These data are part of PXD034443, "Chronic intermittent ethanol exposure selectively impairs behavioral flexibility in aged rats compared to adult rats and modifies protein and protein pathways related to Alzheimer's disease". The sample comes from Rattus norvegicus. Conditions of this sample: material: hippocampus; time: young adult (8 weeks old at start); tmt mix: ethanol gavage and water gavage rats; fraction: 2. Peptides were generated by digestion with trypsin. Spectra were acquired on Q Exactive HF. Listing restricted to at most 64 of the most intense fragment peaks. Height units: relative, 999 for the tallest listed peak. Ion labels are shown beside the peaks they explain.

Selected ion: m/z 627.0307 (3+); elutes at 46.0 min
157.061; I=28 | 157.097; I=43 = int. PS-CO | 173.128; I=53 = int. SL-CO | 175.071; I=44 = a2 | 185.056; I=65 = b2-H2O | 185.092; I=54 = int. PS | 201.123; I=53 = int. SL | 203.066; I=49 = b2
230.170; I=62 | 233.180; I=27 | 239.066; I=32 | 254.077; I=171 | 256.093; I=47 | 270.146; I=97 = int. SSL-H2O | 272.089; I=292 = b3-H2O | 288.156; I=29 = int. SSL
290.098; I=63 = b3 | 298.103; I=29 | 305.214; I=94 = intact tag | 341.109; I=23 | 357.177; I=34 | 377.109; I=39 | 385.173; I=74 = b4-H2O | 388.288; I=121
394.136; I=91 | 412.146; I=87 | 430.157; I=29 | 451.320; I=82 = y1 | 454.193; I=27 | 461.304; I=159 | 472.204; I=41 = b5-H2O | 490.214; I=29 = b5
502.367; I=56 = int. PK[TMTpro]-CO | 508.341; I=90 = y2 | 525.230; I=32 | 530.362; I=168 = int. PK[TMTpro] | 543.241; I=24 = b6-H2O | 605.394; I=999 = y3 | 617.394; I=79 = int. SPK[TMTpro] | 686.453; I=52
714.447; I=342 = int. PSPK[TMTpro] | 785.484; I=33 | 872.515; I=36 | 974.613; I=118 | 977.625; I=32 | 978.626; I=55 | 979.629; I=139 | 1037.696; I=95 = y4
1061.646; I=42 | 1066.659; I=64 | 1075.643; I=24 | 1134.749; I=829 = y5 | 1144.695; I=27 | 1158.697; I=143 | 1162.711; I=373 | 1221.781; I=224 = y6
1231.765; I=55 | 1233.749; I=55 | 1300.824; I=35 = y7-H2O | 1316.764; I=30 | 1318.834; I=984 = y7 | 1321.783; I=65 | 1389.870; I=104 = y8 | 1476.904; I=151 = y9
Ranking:
1. DSSLSAPSPK[TMTpro]PGK[TMTpro] (confidence 99%)
Modified residues: a TMTpro tag on K10 and a TMTpro tag on K13; Elemental formula: C70[13C]14H141N17[15N]4O26; Monoisotopic mass: 1878.0708 Da; Share of listed intensity explained: 69%; Backbone bonds with an ion: 11 of 12; Precursor neutral mass: 1878.070 Da; Residues whose order the peaks leave open: D1-S2